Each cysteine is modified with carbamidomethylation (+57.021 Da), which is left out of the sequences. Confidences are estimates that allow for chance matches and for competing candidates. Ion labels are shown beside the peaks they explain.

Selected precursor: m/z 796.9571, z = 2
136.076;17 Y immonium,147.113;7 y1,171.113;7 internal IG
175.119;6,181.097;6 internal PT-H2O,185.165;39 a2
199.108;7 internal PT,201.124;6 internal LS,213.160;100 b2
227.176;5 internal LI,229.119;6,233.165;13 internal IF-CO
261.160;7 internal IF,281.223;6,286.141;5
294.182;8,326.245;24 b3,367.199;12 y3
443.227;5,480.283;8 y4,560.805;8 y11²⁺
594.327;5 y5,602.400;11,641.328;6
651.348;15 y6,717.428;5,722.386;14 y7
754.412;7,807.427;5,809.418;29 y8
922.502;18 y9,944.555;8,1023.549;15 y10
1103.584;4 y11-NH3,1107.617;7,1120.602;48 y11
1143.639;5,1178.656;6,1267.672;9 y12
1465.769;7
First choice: VLIFPTLSAGNIGYK
Confidence in the match: 99%
Chemical formula: C76H121N17O20
Theoretical neutral mass: 1591.8974 Da
Mass error: +1.4 ppm
Share of listed intensity explained: 81%
Bonds covered: 12 of 14
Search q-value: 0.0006
From protein: Phosphate acetyltransferase (pta, D5RD20)
Location: 271-285
Specificity: one end was not made by the enzyme
Residues whose order the peaks leave open: V1-L2, G13-Y14

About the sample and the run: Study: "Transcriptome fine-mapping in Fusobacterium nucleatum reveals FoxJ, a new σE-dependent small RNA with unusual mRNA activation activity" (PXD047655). The sample is from Fusobacterium nucleatum subsp. nucleatum ATCC 23726. Conditions of this sample: strain: ATCC 23726; material: cells; genome: NZ_CP028109.1. The protease here was trypsin. The instrument in this experiment was Orbitrap Fusion; ions were fragmented by HCD.